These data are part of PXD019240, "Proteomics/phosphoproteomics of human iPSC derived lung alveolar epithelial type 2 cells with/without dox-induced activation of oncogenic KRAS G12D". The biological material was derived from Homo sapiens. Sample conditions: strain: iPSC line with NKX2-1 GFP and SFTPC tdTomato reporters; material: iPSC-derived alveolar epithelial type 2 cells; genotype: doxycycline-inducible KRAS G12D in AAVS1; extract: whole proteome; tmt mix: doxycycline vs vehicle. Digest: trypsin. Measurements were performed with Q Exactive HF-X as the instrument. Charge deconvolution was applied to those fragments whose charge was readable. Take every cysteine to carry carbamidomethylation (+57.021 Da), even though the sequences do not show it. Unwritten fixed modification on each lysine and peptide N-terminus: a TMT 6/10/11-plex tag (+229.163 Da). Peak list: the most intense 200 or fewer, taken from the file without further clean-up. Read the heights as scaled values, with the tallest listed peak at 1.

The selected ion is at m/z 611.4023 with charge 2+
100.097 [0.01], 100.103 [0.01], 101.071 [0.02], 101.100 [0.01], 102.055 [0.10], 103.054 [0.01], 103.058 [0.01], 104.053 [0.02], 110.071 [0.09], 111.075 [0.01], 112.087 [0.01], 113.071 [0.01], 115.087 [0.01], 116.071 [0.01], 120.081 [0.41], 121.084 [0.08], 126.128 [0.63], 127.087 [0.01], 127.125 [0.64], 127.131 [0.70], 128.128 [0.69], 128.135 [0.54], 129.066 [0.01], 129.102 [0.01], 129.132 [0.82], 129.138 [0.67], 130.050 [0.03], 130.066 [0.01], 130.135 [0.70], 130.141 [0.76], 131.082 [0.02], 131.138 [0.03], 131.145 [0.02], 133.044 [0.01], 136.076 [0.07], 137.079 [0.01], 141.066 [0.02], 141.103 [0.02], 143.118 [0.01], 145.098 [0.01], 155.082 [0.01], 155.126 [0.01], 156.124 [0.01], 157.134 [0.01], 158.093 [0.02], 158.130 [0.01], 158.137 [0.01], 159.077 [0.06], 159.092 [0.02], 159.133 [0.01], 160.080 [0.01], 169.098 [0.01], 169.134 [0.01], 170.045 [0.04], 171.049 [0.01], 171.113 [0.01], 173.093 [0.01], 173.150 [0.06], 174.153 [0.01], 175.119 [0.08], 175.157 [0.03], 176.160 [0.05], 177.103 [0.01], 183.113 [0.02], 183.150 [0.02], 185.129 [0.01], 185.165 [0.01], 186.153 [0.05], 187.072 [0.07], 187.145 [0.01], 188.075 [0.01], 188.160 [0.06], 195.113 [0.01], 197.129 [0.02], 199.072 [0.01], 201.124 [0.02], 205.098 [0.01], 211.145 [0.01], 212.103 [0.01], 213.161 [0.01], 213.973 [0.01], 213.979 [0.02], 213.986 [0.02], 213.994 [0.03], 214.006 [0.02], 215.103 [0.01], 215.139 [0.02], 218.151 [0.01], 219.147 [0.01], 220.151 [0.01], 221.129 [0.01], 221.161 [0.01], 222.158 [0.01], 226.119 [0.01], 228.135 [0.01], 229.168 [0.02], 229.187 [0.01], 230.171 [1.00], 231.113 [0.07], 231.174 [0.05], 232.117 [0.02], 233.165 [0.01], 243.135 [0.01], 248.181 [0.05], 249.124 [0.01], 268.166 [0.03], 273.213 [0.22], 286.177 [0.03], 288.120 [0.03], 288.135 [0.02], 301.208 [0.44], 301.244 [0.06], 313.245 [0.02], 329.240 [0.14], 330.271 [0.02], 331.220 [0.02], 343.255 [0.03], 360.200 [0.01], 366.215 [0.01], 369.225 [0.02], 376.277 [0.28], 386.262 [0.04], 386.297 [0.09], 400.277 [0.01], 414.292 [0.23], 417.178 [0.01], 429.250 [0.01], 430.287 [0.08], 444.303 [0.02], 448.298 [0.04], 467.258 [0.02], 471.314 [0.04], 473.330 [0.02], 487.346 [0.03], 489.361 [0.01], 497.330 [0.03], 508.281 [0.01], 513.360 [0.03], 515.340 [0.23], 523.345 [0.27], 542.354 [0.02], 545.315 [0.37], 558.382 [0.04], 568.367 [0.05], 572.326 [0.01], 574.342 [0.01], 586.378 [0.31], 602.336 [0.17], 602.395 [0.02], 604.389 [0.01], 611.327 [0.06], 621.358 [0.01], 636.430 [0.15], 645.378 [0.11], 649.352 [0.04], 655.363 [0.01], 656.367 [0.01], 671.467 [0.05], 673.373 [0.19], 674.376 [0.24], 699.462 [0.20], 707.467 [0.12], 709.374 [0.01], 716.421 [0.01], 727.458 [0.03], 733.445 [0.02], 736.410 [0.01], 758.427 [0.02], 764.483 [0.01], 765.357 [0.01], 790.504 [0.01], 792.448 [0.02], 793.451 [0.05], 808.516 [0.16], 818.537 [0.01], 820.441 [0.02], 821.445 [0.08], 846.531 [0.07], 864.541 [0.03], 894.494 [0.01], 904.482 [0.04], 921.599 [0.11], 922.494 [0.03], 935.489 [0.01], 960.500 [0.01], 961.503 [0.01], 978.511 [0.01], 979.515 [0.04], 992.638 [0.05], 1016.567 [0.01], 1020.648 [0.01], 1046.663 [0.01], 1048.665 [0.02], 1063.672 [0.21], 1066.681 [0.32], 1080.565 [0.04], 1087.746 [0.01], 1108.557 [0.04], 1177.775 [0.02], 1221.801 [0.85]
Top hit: ALTALFK
Match confidence: 99%
PTMs: only the fixed ones | Theoretical neutral mass: 1220.7898 Da | Share of listed intensity explained: 70% | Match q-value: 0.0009 | Taxon: Homo sapiens
Assigned peaks: 120.081 (immonium F); 121.084 (immonium F 13C); 126.128 (tag reporter); 127.125 (tag reporter); 127.131 (tag reporter); 128.128 (tag reporter); 128.135 (tag reporter); 129.132 (tag reporter); 129.138 (tag reporter); 130.135 (tag reporter); 130.141 (tag reporter); 131.138 (tag reporter); 131.145 (tag reporter); 230.171 (intact tag); 231.174 (intact tag 13C); 268.166 (int LTA-H2O); 273.213 (a1); 286.177 (int LTA); 301.208 (b1); 376.277 (y1); 386.297 (a2); 414.292 (b2); 487.346 (a3); 497.330 (b3-H2O); 515.340 (b3); 523.345 (y2); 558.382 (a4); 568.367 (b4-H2O); 586.378 (b4); 602.395 (prec-H2O++); 636.430 (y3); 671.467 (a5); 699.462 (b5); 707.467 (y4); 790.504 (y5-H2O); 808.516 (y5); 818.537 (a6); 846.531 (b6); 921.599 (y6); 1221.801 (prec)